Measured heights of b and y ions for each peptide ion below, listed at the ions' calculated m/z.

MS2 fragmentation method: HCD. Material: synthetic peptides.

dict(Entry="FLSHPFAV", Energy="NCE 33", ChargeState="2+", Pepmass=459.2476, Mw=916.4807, ions={
    118.086: (58, "y1"),
    189.123: (27, "y2"),
    261.160: (20, "b2"),
    291.655: (2, "b5²⁺"),
    336.192: (11, "y3"),
    365.190: (4, "b6²⁺"),
    433.245: (100, "y4"),
    485.251: (30, "b4"),
    570.303: (5, "y5"),
    582.303: (17, "b5"),
    657.336: (31, "y6"),
    729.372: (20, "b6"),
    770.420: (22, "y7"),
    800.409: (14, "b7")
})

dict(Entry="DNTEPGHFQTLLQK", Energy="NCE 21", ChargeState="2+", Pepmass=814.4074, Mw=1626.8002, ions={
    147.113: (11, "y1"),
    230.077: (13, "b2"),
    275.171: (13, "y2"),
    331.125: (14, "b3"),
    388.255: (11, "y3"),
    460.167: (24, "b4"),
    501.340: (4, "y4"),
    507.790: (3, "y8²⁺"),
    557.220: (1, "b5"),
    584.827: (100, "y10²⁺"),
    602.387: (6, "y5"),
    620.783: (4, "b11²⁺"),
    649.349: (13, "y11²⁺"),
    677.325: (6, "b12²⁺"),
    699.872: (20, "y12²⁺"),
    730.446: (5, "y6"),
    741.355: (8, "b13²⁺"),
    751.301: (9, "b7"),
    756.894: (37, "y13²⁺"),
    877.514: (11, "y7"),
    898.369: (5, "b8"),
    1026.427: (4, "b9"),
    1071.595: (5, "y9"),
    1127.475: (3, "b10"),
    1168.647: (82, "y10"),
    1240.559: (8, "b11"),
    1297.690: (3, "y11"),
    1353.643: (15, "b12"),
    1481.702: (8, "b13")
})

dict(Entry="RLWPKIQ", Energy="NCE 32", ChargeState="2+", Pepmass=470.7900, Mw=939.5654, ions={
    147.076: (72, "y1"),
    260.160: (30, "y2"),
    270.192: (11, "b2"),
    341.213: (6, "b5²⁺"),
    388.255: (4, "y3"),
    397.755: (24, "b6²⁺"),
    456.272: (63, "b3"),
    485.308: (13, "y4"),
    553.325: (5, "b4"),
    681.419: (100, "b5"),
    794.504: (28, "b6")
})

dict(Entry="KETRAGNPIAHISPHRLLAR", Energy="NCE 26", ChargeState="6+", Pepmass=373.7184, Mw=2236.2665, ions={
    175.119: (6, "y1"),
    246.156: (2, "y2"),
    288.184: (3, "y7³⁺"),
    314.716: (3, "y5²⁺"),
    317.195: (1, "y8³⁺"),
    322.180: (14, "b6²⁺"),
    354.889: (2, "y9³⁺"),
    359.240: (1, "y3"),
    379.201: (91, "b7²⁺"),
    383.246: (9, "y6²⁺"),
    400.576: (68, "y10³⁺"),
    424.255: (79, "y11³⁺"),
    427.728: (20, "b8²⁺"),
    431.772: (30, "y7²⁺"),
    461.949: (10, "y12³⁺"),
    472.324: (3, "y4"),
    475.288: (59, "y8²⁺"),
    494.300: (10, "y13³⁺"),
    519.788: (1, "b10²⁺"),
    531.830: (100, "y9²⁺"),
    600.360: (7, "y10²⁺"),
    635.878: (6, "y11²⁺"),
    757.395: (3, "b7")
})